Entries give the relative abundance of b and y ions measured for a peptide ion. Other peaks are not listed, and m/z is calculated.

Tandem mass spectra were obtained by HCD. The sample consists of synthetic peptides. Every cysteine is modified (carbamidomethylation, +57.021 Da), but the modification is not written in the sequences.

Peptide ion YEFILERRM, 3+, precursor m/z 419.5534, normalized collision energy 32
150.058	1	y(1)+
231.634	12	y(3)++
293.113	8	b(2)+
306.159	4	y(2)+
352.697	8	y(5)++
409.239	15	y(6)++
462.261	5	y(3)+
482.773	100	y(7)++
547.295	84	y(8)++
591.303	1	y(4)+
704.387	3	y(5)+

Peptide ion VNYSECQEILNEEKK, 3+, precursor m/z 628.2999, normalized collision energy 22
147.113	1	y(1)+
214.119	39	b(2)+
275.208	3	y(2)+
377.182	6	b(3)+
645.822	9	y(10)++
647.336	3	y(5)+
710.343	18	y(11)++
753.859	48	y(12)++
760.420	4	y(6)+
835.391	100	y(13)++
873.504	2	y(7)+
892.412	38	y(14)++

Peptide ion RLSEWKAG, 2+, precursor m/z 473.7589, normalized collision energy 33
147.076	11	y(2)+
270.192	2	b(2)+
275.171	8	y(3)+
357.224	5	b(3)+
400.724	2	b(6)++
436.243	43	b(7)++
461.251	1	y(4)+
486.267	100	b(4)+
672.346	67	b(5)+
800.441	21	b(6)+

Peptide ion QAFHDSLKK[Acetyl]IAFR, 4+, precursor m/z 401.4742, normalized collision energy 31
175.119	30	y(1)+
322.187	53	y(2)+
338.711	3	y(5)++
393.224	100	y(3)+
402.758	14	y(6)++
419.575	19	y(10)+++
459.300	2	y(7)++
468.598	3	y(11)+++
492.277	6	y(12)+++
502.816	8	y(8)++
506.309	68	y(4)+
549.291	2	b(9)++
560.330	18	y(9)++
628.859	11	y(10)++
676.414	43	y(5)+
799.373	2	b(7)+
804.509	13	y(6)+
927.468	10	b(8)+

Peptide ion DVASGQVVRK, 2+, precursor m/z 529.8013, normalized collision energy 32
215.103	61	b(2)+
286.140	19	b(3)+
303.214	9	y(2)+
343.719	7	y(6)++
373.172	5	b(4)+
387.235	18	y(7)++
402.282	10	y(3)+
422.754	57	y(8)++
472.288	10	y(9)++
501.351	12	y(4)+
629.409	9	y(5)+
686.431	44	y(6)+
773.463	69	y(7)+
844.500	100	y(8)+
912.490	2	b(9)+

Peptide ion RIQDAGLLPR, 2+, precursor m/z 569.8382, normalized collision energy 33
175.119	38	y(1)+
272.172	15	y(2)+
513.278	85	b(4)+
626.398	100	y(6)+
641.337	15	b(6)+
741.425	15	y(7)+
754.421	38	b(7)+
867.505	54	b(8)+
869.484	15	y(8)+
982.568	31	y(9)+

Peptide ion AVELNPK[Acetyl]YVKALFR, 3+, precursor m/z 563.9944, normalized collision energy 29
171.113	24	b(2)+
175.119	1	y(1)+
300.155	9	b(3)+
322.187	1	y(2)+
506.309	2	y(4)+
533.824	3	y(8)++
582.350	100	y(9)++
634.404	5	y(5)+
639.372	51	y(10)++
695.914	34	y(11)++
733.472	3	y(6)+
760.435	84	y(12)++
896.535	10	y(7)+
1066.641	2	y(8)+
1163.693	14	y(9)+

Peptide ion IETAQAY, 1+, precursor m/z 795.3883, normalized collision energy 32
182.081	59	y(1)+
243.134	100	b(2)+
253.118	12	y(2)+
344.182	80	b(3)+
381.177	21	y(3)+
415.219	29	b(4)+
543.277	15	b(5)+
614.314	21	b(6)+